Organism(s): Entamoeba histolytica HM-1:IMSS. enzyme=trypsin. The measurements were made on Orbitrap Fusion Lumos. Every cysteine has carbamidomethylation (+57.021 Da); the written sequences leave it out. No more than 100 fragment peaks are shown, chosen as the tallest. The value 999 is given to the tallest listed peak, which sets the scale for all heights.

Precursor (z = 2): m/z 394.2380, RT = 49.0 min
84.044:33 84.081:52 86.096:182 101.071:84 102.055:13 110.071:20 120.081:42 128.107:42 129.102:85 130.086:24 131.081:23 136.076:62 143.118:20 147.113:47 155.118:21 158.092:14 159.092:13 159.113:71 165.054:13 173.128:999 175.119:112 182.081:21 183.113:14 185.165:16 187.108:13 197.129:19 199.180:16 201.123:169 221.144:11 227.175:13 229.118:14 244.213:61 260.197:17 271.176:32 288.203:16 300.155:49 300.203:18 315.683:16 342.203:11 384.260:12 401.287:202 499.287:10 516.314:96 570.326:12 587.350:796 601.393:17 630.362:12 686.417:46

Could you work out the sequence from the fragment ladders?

Charge 2+ and m/z 394.2380 put the neutral mass of the precursor at 786.461 Da.

y fragments, read from the C-terminus, starting with one water and one proton (19.018):
y1 175.119: +156.101 = R
y2 288.203: +113.084 = L/I
y3 401.287: +113.084 = L/I
y4 516.314: +115.027 = D
y5 587.350: +71.036 = A
y6 686.417: +99.067 = V
Delta (MH+ - last y): 101.05 = T

The assignment is TVADLIR, and calculation gives its mass as 786.460 Da. The steps do not tell L from I, so the letters chosen there are not shown by the ladders.

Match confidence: 99%
Fragment matches: Imm-L/I = 86.096, y1-NH3+ = 158.092, a2+ = 173.128, y1+ = 175.119, b2-H2O+ = 183.113, internal-LI-CO = 199.180, b2+ = 201.123, internal-LI = 227.175, internal-DL = 229.118, y2-NH3+ = 271.176, y2+ = 288.203, internal-ADL = 300.155, internal-DLI = 342.203, y3-NH3+ = 384.260, y3+ = 401.287, y4-NH3+ = 499.287, y4+ = 516.314, y5-NH3+ = 570.326, y5+ = 587.350, y6+ = 686.417